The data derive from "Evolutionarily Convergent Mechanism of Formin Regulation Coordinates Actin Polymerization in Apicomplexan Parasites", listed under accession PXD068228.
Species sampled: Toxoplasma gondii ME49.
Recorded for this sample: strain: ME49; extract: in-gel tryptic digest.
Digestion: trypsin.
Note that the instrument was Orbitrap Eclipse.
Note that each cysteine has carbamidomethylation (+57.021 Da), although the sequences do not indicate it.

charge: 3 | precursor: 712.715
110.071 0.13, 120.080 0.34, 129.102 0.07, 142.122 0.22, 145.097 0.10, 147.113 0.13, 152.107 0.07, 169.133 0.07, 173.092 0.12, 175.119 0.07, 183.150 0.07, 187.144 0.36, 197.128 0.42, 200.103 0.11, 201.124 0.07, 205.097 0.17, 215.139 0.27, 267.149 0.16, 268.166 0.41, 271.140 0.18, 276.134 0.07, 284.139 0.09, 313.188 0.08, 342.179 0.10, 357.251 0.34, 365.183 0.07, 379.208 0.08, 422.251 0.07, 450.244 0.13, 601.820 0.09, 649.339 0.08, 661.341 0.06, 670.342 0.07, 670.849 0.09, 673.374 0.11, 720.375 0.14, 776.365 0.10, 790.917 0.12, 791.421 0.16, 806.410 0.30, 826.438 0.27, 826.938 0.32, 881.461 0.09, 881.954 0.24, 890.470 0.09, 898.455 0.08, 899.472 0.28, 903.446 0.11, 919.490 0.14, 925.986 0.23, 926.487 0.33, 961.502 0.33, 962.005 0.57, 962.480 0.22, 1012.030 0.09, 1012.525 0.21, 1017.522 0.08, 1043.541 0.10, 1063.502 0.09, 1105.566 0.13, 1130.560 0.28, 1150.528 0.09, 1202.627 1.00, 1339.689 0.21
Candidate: LTAAQALQHPWISTCTPLK
Match probability: 0.99
Competing matches: none in contention
Chemical formula: C96H154N26O27S
Calculated mass: 2135.1197 Da
Share of listed intensity explained: 73%
Bonds covered: 13 of 18
Order not shown by the fragments: L7-Q8, S13-T16, P17-L18
Peak identities:
| m/z | ion |
|---|---|
| 147.11 | y1+ |
| 357.25 | y3+ |
| 806.41 | y7+ |
| 919.49 | y8+ |
| 1105.57 | y9+ |
| 1202.63 | y10+ |
| 601.82 | y10++ |
| 1339.69 | y11+ |
| 670.34 | y11++ |
| 790.92 | y13++ |
| 826.44 | y14++ |
| 890.47 | y15++ |
| 925.99 | y16++ |
| 961.50 | y17++ |
| 1012.03 | y18++ |
| 215.14 | b2+ |
| 129.10 | y1-H2O+ |
| 661.34 | y11-H2O++ |
| 881.46 | y15-H2O++ |
| 881.95 | y15-NH3++ |
| 197.13 | b2-H2O+ |
| 268.17 | b3-H2O+ |
| 187.14 | a2+ |
| 145.10 | internal TA-CO |
| 173.09 | internal TA |
| 200.10 | internal AQ |
| 201.12 | internal IS |
| 271.14 | internal AAQ |
| 284.14 | internal PW |
| 313.19 | internal QAL |
| 342.18 | internal AAQA |
| 379.21 | internal LQH |
| 450.24 | internal ALQH |
| 110.07 | H immonium |
| 670.85 | y11++ M+1 |
| 791.42 | y13++ M+1 |
| 826.94 | y14++ M+1 |
| 926.49 | y16++ M+1 |
| 962.01 | y17++ M+1 |
| 1012.53 | y18++ M+1 |
Probably co-isolated: FGASTWFTYAM(+15.99)K (2+, m/z 713.33): b2+ 205.10, b3+ 276.13, y3+ 365.18, y6+ 776.37, y8+ 1063.50, y9+ 1150.53